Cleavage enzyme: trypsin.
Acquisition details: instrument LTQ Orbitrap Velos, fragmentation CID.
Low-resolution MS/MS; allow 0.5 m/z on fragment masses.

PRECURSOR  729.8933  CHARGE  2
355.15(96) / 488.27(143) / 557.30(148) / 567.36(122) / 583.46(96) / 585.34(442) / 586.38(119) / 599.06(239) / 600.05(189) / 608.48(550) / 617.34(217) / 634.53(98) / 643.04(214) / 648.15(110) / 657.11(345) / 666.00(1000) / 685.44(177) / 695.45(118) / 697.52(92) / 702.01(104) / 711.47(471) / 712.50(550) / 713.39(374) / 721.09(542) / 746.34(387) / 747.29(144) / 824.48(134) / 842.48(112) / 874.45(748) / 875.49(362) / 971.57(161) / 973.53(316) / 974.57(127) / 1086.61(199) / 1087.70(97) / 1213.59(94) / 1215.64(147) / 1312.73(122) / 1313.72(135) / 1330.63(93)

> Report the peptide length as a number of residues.
12 residues long.

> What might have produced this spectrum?
- KDELVKEENQVK (0.99)

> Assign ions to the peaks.
- 355.15: b3-H2O
- 488.27: y4
- 557.30: a5
- 567.36: b5-H2O
- 585.34: b5
- 586.38: b5 13C
- 608.48: y10^2+
- 617.34: y5
- 657.11: b11^2+ or y11-H2O^2+
- 666.00: y11^2+
- 685.44: a6
- 695.45: b6-H2O
- 721.09: precursor-H2O^2+
- 746.34: y6
- 747.29: y6 13C
- 824.48: b7-H2O
- 842.48: b7
- 874.45: y7
- 875.49: y7 13C
- 971.57: b8
- 973.53: y8
- 974.57: y8 13C
- 1086.61: y9
- 1087.70: y9 13C
- 1213.59: b10
- 1215.64: y10
- 1312.73: b11
- 1313.72: y11-NH3
- 1330.63: y11

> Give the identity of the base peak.
Identity of m/z 666.00: y11^2+ - the last 11 residues (DELVKEENQVK), charge 2+.